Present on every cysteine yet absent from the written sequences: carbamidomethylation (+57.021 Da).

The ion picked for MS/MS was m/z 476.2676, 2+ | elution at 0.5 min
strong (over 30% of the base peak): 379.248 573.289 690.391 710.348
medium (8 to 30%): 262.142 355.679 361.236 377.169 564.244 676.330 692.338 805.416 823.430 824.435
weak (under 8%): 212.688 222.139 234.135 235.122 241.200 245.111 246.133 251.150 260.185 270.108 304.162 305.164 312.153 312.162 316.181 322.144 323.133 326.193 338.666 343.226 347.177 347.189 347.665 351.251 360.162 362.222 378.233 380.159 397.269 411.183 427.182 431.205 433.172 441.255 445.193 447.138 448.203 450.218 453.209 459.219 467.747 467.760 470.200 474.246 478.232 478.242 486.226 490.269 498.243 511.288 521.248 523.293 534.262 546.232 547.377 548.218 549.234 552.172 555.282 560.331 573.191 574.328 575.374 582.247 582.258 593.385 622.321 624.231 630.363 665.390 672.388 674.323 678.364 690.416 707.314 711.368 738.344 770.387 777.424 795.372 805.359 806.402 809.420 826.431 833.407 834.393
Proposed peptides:
#1 KLHPVDDK	0.99
Modifications: none | Monoisotopic mass: 950.5185 Da | Precursor mass error: +2.2 ppm | Share of listed intensity explained: 60% | Cleavages seen: 6 of 7 | Observed mass: 950.521 Da
What each peak is: 235.122 is internal HP, 245.111 is y2-NH3, 251.150 is internal LH, 262.142 is y2, 351.251 is a3, 355.679 is y6++, 361.236 is b3-H2O, 362.222 is b3-NH3, 377.169 is y3, 379.248 is b3, 427.182 is internal PVDD, 467.747 is precursor-NH3++, 547.377 is a5, 555.282 is y5-H2O, 573.289 is y5, 575.374 is b5, 672.388 is b6-H2O, 690.391 is b6, 692.338 is y6-H2O, 710.348 is y6, 777.424 is a7, 805.416 is b7, 806.402 is y7-NH3, 823.430 is y7

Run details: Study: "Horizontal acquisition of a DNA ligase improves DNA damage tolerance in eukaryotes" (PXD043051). The sample was prepared from Adineta vaga. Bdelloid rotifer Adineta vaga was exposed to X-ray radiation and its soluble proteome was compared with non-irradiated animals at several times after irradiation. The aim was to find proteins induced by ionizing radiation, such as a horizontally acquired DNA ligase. The sample: material: whole animal soluble protein extract. The enzyme used for digestion was trypsin. Instrument | timsTOF Pro.